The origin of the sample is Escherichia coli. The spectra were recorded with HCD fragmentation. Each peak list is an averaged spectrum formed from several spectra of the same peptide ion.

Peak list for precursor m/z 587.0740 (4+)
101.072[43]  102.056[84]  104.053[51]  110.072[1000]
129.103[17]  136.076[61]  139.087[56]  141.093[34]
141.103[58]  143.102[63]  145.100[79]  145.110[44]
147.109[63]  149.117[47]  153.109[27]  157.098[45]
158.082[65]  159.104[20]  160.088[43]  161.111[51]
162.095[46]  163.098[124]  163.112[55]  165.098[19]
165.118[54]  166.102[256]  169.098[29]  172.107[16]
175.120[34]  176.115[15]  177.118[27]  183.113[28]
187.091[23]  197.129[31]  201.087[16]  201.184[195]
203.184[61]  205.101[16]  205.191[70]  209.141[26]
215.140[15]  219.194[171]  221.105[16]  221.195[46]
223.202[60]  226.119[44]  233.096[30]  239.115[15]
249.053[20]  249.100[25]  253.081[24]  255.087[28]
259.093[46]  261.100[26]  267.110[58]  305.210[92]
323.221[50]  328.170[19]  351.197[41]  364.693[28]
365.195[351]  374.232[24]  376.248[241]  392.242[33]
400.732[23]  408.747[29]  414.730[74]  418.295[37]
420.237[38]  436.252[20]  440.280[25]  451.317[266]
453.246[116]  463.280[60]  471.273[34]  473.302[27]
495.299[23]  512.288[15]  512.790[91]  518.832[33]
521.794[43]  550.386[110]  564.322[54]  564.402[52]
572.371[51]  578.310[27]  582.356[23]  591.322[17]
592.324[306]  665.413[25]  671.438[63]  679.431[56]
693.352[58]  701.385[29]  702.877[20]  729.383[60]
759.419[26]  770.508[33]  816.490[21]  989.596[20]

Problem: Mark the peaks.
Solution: y1 at 451.317; y2 at 550.386; y3 at 679.431; y4 at 816.490; y4 2+ at 408.747; y9 2+ at 702.877; y10 2+ at 759.419; b1 at 392.242; b2 at 463.280; b3 at 592.324; b4 at 729.383; b4 2+ at 365.195; b5 2+ at 414.730; b6 2+ at 471.273; b7 2+ at 521.794; b7-H2O 2+ at 512.790; b8-H2O 2+ at 578.310; a3 at 564.322; a4 at 701.385; int. LT-H2O at 197.129; int. AE at 201.087; int. TM-CO at 205.101; int. LT at 215.140; int. TM at 233.096; int. EH-CO at 239.115; int. EH-H2O at 249.100; int. EH at 267.110; immonium E at 102.056; immonium M at 104.053; immonium H at 110.072; intact tag at 305.210

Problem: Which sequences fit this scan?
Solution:
1) [iTRAQ8plex]-SAEHVLTMLNEHEVK[iTRAQ8plex] (prob. 0.99)

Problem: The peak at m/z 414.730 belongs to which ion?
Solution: m/z 414.730 represents b5 2+, namely the first 5 residues (SAEHV), charge 2+.

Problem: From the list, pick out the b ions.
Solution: b1, b2, b3, b4, b5, b6 and b7.